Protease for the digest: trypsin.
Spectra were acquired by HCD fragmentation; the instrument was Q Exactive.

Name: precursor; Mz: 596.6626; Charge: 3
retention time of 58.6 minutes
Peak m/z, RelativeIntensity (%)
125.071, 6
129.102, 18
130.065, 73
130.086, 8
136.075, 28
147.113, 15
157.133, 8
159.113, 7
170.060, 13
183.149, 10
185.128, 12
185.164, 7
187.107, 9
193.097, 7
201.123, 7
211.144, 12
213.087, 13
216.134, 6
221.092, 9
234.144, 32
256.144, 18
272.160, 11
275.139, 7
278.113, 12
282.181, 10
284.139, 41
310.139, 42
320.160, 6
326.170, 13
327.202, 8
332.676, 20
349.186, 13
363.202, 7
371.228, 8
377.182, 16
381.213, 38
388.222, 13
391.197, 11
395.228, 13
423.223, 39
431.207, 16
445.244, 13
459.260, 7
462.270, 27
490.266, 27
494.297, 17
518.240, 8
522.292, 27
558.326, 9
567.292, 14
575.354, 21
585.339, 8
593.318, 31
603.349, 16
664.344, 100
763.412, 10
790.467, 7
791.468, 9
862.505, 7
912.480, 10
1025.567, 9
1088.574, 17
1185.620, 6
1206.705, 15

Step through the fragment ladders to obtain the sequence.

The neutral mass calculated from the precursor m/z 596.6626 and charge 3+ is 1786.966 Da.

Start at 19.018 (water plus a proton) and follow the y series from the C-terminus:
y1 147.113: +128.095 = K
y2 234.144: +87.031 = S
y3 381.213: +147.069 = F
y4 567.292: +186.079 = W
y5 664.344: +97.052 = P
y6 763.412: +99.068 = V
y? 1088.574: +325.162 = a gap (residues unknown)
y? 1185.620: +97.046 = P
Taking the last y ion from MH+ leaves 602.35 = a gap (residues unknown)

b series from the N-terminal end, starting value H+ (1.007):
b? 391.197: +390.190 = a gap (residues unknown)
b? 490.266: +99.069 = V
b? 603.349: +113.083 = L/I
b? 912.480: +309.131 = a gap (residues unknown)
b? 1025.567: +113.087 = L/I

The complement of y 1088.574 lies 212.07 from b 912.480: a mass that would fit D + P

Putting the steps together: [gap 390.190]VLP[gap 212.07]LVPWFSK. This is not a full sequence. Read L as L or I.

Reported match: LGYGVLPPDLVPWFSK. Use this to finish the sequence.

The gap of 390.190 is LGYG, calculated 390.190.
The gap of 212.07 is PD, calculated 212.080.
Total: 1786.966 Da calculated, 1786.966 Da from the precursor.

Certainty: very strong, 99%
Ion assignments:
* 129.102 = y1-H2O
* 130.086 = y1-NH3
* 136.075 = imm. Y
* 147.113 = y1
* 216.134 = y2-H2O
* 234.144 = y2
* 278.113 = int(GYG)
* 310.139 = int(PPD)
* 320.160 = int(YGV)
* 326.170 = int(PDL)
* 332.676 = y5^2
* 363.202 = y3-H2O
* 377.182 = int(GYGV)
* 381.213 = y3
* 391.197 = b4
* 423.223 = int(LPPD)
* 431.207 = int(PWF)
* 462.270 = a5
* 490.266 = b5
* 518.240 = int(PWFS)
* 522.292 = int(PPDLV)
* 567.292 = y4
* 575.354 = a6
* 585.339 = b6-H2O
* 593.318 = y10^2
* 603.349 = b6
* 664.344 = y5
* 763.412 = y6
* 912.480 = b9
* 1025.567 = b10
* 1088.574 = y9
* 1185.620 = y10